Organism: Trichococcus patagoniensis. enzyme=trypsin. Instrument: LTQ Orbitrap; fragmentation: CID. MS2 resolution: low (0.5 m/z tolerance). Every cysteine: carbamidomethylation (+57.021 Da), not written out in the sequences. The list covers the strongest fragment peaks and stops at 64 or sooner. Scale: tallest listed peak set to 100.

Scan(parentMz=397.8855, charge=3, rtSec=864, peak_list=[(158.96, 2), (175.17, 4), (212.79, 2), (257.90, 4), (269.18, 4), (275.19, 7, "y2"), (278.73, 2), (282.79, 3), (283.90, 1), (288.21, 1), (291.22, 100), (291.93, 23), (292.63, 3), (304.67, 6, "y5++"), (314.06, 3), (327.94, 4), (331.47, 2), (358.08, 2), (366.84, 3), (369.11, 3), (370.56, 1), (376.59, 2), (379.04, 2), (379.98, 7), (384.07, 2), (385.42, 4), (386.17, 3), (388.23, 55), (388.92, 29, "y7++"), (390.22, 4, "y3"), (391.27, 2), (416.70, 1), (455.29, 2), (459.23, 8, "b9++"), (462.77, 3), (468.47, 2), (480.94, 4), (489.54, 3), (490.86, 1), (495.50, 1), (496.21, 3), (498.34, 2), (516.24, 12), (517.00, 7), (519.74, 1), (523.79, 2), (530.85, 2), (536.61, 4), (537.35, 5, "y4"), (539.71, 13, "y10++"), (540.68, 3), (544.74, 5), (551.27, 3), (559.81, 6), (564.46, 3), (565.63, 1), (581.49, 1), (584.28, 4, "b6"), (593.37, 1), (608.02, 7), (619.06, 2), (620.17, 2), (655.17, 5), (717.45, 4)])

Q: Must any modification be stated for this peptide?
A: Nope.

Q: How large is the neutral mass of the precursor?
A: Using (m/z − 1.00728) × 3, the mass is 1190.635 Da.

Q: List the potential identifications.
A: {"LSKSPAAFDQK": 0.99}

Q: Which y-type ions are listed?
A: y2, y3, y4, y5, y7 and y10.

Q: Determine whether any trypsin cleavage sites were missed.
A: 1 missed: after K3.

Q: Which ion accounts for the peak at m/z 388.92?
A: The ion y7++ accounts for m/z 388.92: the last 7 residues (PAAFDQK), charge 2+.